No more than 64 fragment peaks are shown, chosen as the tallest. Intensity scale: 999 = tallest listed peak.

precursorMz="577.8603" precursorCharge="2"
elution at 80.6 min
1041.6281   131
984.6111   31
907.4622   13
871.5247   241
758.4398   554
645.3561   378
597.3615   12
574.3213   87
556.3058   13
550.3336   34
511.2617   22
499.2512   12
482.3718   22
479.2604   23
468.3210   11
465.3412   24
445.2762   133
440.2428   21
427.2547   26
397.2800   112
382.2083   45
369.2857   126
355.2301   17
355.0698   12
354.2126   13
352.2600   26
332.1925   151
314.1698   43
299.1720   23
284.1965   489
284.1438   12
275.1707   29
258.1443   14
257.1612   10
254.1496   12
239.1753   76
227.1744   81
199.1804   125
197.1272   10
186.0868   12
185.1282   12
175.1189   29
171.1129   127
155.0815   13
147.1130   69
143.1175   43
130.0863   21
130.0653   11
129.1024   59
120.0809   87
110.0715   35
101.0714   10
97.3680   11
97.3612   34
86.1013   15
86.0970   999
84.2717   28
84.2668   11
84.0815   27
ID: LGLLLAEIGQK
Confidence in the match: 99%
Modified residues: none
Formula: C53H95N13O15
Calculated mass: 1153.7071 Da
Mass error: -0.9 ppm
Source protein: Trigger factor (tig, A1B0F4)
Residues: 353-363
Protein's organism: Paracoccus denitrificans
Neutral mass: 1153.706 Da
Residues whose order the peaks leave open: none
Peak annotations: {"147.1130": "y1", "275.1707": "y2", "332.1925": "y3", "445.2762": "y4", "574.3213": "y5", "645.3561": "y6", "758.4398": "y7", "871.5247": "y8", "984.6111": "y9", "1041.6281": "y10", "171.1129": "b2", "284.1965": "b3", "397.2800": "b4", "129.1024": "y1-H2O", "130.0863": "y1-NH3", "257.1612": "y2-H2O", "258.1443": "y2-NH3", "556.3058": "y5-H2O", "143.1175": "a2", "369.2857": "a4", "185.1282": "int(LA)", "186.0868": "int(GQ)", "199.1804": "int(LL-CO)", "227.1744": "int(LL)", "299.1720": "int(IGQ)", "314.1698": "int(LAE)", "427.2547": "int(LLAE)", "84.0815": "Imm-K-NH3", "86.0970": "Imm-L/I", "101.0714": "Imm-Q"}

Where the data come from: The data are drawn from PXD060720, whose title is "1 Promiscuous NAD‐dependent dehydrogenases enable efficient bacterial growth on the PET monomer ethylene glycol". The sample derives from Paracoccus denitrificans SD1. Conditions of this sample: material: cells. Digestion was done with trypsin. The instrument in this experiment was Orbitrap Exploris 480; ions were fragmented by HCD.